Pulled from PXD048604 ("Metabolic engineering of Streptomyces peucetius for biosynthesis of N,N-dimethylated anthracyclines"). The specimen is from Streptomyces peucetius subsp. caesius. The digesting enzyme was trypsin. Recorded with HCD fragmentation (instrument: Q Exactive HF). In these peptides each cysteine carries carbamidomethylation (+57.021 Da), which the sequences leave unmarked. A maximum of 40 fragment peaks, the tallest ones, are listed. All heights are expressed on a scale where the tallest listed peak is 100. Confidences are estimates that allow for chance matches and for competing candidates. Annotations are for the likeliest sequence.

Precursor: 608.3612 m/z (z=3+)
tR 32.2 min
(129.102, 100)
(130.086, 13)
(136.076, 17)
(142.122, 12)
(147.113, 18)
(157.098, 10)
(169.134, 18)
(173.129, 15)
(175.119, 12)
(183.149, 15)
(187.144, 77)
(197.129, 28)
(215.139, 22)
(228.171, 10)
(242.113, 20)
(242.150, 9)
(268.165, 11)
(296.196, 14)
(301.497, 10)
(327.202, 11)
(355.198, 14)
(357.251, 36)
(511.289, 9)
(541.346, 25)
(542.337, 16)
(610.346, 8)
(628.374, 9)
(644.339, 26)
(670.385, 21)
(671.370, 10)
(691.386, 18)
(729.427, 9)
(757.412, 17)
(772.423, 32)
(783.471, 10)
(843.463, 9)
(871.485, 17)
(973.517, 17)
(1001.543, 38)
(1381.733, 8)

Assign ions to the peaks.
{"y1-18": 129.102, "a2": 187.144, "y3": 357.251, "y7": 772.423, "b2-18": 197.129, "b2": 215.139, "y13^2+": 691.386, "y1": 147.113, "y8": 871.485, "y5": 542.337, "b3-18": 296.196, "y1-17": 130.086, "PVA internal": 268.165, "y6": 671.370, "PVADK internal": 511.289}

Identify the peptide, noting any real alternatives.
ITVKPVADKVTEGQPLK
Reliability: 0.99
Close rivals: none

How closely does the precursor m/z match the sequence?
The mass error is +2.9 ppm, as the calculated m/z is 608.3594.

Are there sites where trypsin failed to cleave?
Missed cleavages: 1; C-terminal to K9.